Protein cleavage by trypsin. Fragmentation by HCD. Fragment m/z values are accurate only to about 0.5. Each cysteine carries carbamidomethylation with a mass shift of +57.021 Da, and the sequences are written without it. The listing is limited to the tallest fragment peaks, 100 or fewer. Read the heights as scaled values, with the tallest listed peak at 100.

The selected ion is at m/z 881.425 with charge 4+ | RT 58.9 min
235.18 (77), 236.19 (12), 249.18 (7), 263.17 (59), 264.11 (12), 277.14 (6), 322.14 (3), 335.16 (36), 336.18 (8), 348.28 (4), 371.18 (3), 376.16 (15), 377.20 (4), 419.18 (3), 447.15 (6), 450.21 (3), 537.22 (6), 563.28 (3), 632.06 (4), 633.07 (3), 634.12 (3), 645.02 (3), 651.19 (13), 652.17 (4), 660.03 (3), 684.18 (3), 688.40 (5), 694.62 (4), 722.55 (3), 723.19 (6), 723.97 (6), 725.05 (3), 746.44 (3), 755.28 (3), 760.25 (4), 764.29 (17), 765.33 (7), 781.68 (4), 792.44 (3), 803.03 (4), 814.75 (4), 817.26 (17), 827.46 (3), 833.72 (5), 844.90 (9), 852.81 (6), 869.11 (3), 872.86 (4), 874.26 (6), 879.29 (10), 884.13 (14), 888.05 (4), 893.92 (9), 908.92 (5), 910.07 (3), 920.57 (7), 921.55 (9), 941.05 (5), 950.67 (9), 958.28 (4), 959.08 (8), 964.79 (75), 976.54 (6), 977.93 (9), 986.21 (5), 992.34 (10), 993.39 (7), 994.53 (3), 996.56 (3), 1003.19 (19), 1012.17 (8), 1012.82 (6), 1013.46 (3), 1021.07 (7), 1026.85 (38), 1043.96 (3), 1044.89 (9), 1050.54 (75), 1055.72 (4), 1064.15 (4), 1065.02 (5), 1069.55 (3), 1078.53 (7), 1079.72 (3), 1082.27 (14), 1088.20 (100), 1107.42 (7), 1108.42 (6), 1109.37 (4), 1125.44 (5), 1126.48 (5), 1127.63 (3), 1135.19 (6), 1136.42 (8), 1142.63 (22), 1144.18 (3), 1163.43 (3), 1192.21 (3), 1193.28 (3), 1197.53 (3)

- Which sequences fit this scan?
  VYLAADPDREGEAIAWHLAHSLDLDLNSDCR
Reliability: 99%
Next best: none in contention

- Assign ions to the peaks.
  235.18  a2
263.17  b2
335.16  y2
376.16  b3
377.20  b3+i
447.15  b4
450.21  y3
537.22  y4
634.12  y5-17
651.19  y5
652.17  y5+i
764.29  y6
765.33  y6+i
817.26  a8
879.29  y7
976.54  y16^2
992.34  y8
993.39  y8+i
1012.17  y17^2
1107.42  y9

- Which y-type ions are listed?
  y2, y3, y4, y5, y6, y7, y8, y9, y16 and y17.

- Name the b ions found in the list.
  b2, b3 and b4.